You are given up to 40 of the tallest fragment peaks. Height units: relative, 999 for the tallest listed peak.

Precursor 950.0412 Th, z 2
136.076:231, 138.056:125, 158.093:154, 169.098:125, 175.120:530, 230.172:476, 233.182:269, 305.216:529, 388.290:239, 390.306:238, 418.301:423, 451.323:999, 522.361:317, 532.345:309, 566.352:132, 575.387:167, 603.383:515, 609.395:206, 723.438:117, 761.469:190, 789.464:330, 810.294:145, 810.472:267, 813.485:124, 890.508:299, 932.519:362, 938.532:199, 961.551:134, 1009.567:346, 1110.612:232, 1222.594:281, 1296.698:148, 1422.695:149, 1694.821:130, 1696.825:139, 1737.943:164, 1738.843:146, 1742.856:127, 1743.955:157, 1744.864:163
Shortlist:
* [+304.2071]-INAWTAQSNSAK[+304.2071]: very high
Modified residues: a TMTpro tag on the N-terminus and a TMTpro tag on K12
Molecular formula: C71[13C]14H137N19[15N]4O25
Calculated mass: 1898.0507 Da
Intensity explained: 58%
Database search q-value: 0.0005
Precursor neutral mass: 1898.068 Da
Order not fixed by the main ion series: none
Marked peaks:
136.076:231 = ?, 138.056:125 = ?, 158.093:154 = ?, 169.098:125 = ?, 175.120:530 = ?, 230.172:476 = ?, 233.182:269 = ?, 305.216:529 = cleaved tag, 388.290:239 = ?, 390.306:238 = a1, 418.301:423 = b1, 451.323:999 = y1, 522.361:317 = y2, 532.345:309 = b2, 566.352:132 = ?, 575.387:167 = a3, 603.383:515 = b3, 609.395:206 = y3, 723.438:117 = y4, 761.469:190 = a4, 789.464:330 = b4, 810.294:145 = ?, 810.472:267 = y5, 813.485:124 = ?, 890.508:299 = b5, 932.519:362 = ?, 938.532:199 = y6, 961.551:134 = b6, 1009.567:346 = y7, 1110.612:232 = y8, 1222.594:281 = ?, 1296.698:148 = y9, 1422.695:149 = ?, 1694.821:130 = ?, 1696.825:139 = ?, 1737.943:164 = ?, 1738.843:146 = ?, 1742.856:127 = ?, 1743.955:157 = ?, 1744.864:163 = ?

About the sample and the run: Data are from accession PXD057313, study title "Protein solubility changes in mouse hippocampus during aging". Species: Mus musculus. Hippocampal tissue fractions run on short gels, in-gel trypsin digestion, TMT18-plex labelling, pooled, basic pH RP fractionation, nano C18 90 min gradient LC-MS/MS on Orbitrap Exploris 480, data-dependent HCD. Sample conditions: run type: fraction series; material: hippocampus; fraction: 15. Protein cleavage by trypsin. Setup: Orbitrap Exploris 480, HCD.